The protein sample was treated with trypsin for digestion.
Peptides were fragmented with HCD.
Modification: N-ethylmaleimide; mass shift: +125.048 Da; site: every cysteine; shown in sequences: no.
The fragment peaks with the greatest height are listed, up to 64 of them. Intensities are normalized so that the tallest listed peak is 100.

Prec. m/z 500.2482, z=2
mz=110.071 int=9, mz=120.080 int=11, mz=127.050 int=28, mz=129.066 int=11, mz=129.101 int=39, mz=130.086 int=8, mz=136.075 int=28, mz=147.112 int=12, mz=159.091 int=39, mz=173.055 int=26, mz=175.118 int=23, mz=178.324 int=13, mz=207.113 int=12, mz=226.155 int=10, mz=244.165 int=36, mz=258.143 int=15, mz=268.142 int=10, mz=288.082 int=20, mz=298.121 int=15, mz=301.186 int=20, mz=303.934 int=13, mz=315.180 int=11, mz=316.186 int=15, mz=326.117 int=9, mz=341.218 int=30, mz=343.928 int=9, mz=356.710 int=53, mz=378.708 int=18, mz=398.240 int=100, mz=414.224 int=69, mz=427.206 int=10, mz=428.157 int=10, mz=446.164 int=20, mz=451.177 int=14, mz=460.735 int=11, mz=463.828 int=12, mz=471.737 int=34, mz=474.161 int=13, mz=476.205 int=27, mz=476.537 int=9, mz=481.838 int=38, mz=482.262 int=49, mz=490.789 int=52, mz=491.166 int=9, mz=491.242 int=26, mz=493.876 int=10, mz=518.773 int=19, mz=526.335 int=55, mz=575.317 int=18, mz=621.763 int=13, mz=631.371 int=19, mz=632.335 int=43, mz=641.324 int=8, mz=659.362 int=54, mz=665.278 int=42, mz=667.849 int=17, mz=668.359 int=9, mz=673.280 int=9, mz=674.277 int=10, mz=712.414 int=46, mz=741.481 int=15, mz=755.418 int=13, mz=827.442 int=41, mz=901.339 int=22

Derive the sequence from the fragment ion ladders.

The neutral mass calculated from the precursor m/z 500.2482 and charge 2+ is 998.482 Da.

y ions: C-terminus first, starting mass water plus a proton (19.018):
y1 147.112: +128.094 = K
y2 244.165: +97.053 = P
y3 301.186: +57.021 = G
y4 398.240: +97.054 = P
y5 526.335: +128.095 = K
y6 712.414: +186.079 = W
y7 827.442: +115.028 = D
The whole peptide (MH+) lies 172.05 above the last y ion, matching possibly D + G

b ions: N-terminus first, starting mass one proton (1.007):
b2 173.055: +172.048 = possibly D + G
b3 288.082: +115.027 = D
b4 474.161: +186.079 = W

Combined: [172.048 Da]DWKPGPK. These steps give only the mass of each gap.

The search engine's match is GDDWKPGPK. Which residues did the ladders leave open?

172.048 = GD (calculated 172.048)
Total: 998.482 Da calculated, 998.482 Da from the precursor.

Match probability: 0.99
Marked peaks: y1 (147.112) | y2 (244.165) | y3 (301.186) | y4 (398.240) | y5 (526.335) | y6 (712.414) | y6++ (356.710) | y7 (827.442) | y7++ (414.224) | y8++ (471.737) | b2 (173.055) | b3 (288.082) | b4 (474.161) | y1-H2O (129.101) | y1-NH3 (130.086) | y2-H2O (226.155) | a4 (446.164) | p-H2O++ (491.242) | imm(W) (159.091)